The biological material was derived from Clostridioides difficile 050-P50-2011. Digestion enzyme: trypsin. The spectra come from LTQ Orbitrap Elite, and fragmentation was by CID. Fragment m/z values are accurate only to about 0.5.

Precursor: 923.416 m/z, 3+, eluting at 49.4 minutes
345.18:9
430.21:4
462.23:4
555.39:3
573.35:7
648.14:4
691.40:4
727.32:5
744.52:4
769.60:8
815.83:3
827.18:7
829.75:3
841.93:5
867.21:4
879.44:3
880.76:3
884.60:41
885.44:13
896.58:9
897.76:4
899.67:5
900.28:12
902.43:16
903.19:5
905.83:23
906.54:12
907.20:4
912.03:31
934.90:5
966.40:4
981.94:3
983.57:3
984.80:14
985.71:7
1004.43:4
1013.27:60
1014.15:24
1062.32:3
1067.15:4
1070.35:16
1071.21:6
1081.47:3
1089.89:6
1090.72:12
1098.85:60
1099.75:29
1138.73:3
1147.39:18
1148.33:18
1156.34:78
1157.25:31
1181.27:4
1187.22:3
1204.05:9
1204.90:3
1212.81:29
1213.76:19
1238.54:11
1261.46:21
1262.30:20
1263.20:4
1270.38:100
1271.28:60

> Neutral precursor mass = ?
2767.226 Da, calculated as (m/z − 1.00728) × 3.

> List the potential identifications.
TQDLDGNGTVDDNEFNLTKNDM[Oxidation]APK 99%

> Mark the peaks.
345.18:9 b3
430.21:4 unknown
462.23:4 y4
555.39:3 unknown
573.35:7 b5
648.14:4 unknown
691.40:4 y6
727.32:5 unknown
744.52:4 unknown
769.60:8 y13++
815.83:3 unknown
827.18:7 y14++
829.75:3 unknown
841.93:5 unknown
867.21:4 unknown
879.44:3 unknown
880.76:3 unknown
884.60:41 y15++
885.44:13 unknown
896.58:9 unknown
897.76:4 unknown
899.67:5 unknown
900.28:12 unknown
902.43:16 b9
903.19:5 unknown
905.83:23 unknown
906.54:12 unknown
907.20:4 unknown
912.03:31 unknown
934.90:5 unknown
966.40:4 unknown
981.94:3 unknown
983.57:3 unknown
984.80:14 y17++
985.71:7 unknown
1004.43:4 unknown
1013.27:60 y18++
1014.15:24 unknown
1062.32:3 unknown
1067.15:4 unknown
1070.35:16 y19++
1071.21:6 unknown
1081.47:3 unknown
1089.89:6 unknown
1090.72:12 unknown
1098.85:60 y20++
1099.75:29 unknown
1138.73:3 unknown
1147.39:18 unknown
1148.33:18 unknown
1156.34:78 y21++
1157.25:31 unknown
1181.27:4 unknown
1187.22:3 unknown
1204.05:9 unknown
1204.90:3 unknown
1212.81:29 y22++
1213.76:19 unknown
1238.54:11 unknown
1261.46:21 unknown
1262.30:20 unknown
1263.20:4 unknown
1270.38:100 y23++
1271.28:60 unknown

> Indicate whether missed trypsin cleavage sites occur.
1 altogether: after K19.

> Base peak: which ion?
m/z 1270.38 is due to y23++, that is, the last 23 residues (DLDGNGTVDDNEFNLTKNDMAPK), charge 2+.

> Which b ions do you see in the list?
b3, b5 and b9.